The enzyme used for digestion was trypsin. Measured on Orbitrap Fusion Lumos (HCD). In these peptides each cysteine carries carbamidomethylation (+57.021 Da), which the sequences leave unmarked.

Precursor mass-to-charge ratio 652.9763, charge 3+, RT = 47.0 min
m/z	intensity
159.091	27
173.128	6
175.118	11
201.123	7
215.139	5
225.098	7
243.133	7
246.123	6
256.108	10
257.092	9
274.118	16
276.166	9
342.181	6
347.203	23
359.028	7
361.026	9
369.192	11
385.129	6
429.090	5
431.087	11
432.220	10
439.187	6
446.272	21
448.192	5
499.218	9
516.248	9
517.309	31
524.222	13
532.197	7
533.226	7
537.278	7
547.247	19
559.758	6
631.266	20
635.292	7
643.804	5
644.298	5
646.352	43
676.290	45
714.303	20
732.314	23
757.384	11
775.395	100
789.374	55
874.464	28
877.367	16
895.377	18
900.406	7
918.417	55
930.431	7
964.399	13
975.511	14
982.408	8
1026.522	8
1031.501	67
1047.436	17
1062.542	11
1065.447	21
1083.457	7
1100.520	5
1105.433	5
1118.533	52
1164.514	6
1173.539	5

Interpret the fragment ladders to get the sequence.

Converting the precursor at m/z 652.9763 (3+) to neutral mass gives 1955.907 Da.

y series (read from the C-terminus; start 19.018, water plus a proton):
y1 175.118: +156.100 = R
y2 276.166: +101.048 = T
y3 347.203: +71.037 = A
y4 446.272: +99.069 = V
y5 517.309: +71.037 = A
y6 646.352: +129.043 = E
y7 775.395: +129.043 = E
y8 874.464: +99.069 = V
y9 975.511: +101.047 = T
y10 1062.542: +87.031 = S
The last y ion falls 894.37 short of MH+, which corresponds to a gap that this step does not resolve

Series: b; read from: N-terminus; start: a proton (1.007):
b2 225.098: +224.091 = a gap consistent with H + S
b3 385.129: +160.031 = C(+57.02)
b4 532.197: +147.068 = F
b5 631.266: +99.069 = V
b6 732.314: +101.048 = T
b7 895.377: +163.063 = Y
b8 982.408: +87.031 = S
b9 1083.457: +101.049 = T

Together the steps give {224.091}CFVTYSTVEEAVATR, with each open stretch written as its mass.

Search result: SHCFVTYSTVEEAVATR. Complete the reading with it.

- SH: calculated 224.091, observed 224.091
The whole peptide comes to 1955.905 Da, against 1955.907 measured.

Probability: 99%
Labelled peaks: 175.12 -> y1, 276.17 -> y2, 347.20 -> y3, 446.27 -> y4, 517.31 -> y5, 646.35 -> y6, 775.40 -> y7, 874.46 -> y8, 975.51 -> y9, 1062.54 -> y10, 225.10 -> b2, 385.13 -> b3, 532.20 -> b4, 631.27 -> b5, 732.31 -> b6, 895.38 -> b7, 448.19 -> b7^2+, 982.41 -> b8, 1083.46 -> b9, 757.38 -> y7-H2O, 714.30 -> b6-H2O, 877.37 -> b7-H2O, 439.19 -> b7-H2O^2+, 964.40 -> b8-H2O, 1065.45 -> b9-H2O, 533.23 -> b9-H2O^2+, 1164.51 -> b10-H2O, 173.13 -> int. VT-CO, 201.12 -> int. VT
Likely co-fragmented peptide: WSLELEDQER [z=2] - 274.12 -> b2, 432.22 -> y3, 516.25 -> b4, 547.25 -> y4, 676.29 -> y5, 789.37 -> y6, 918.42 -> y7, 1031.50 -> y8, 1118.53 -> y9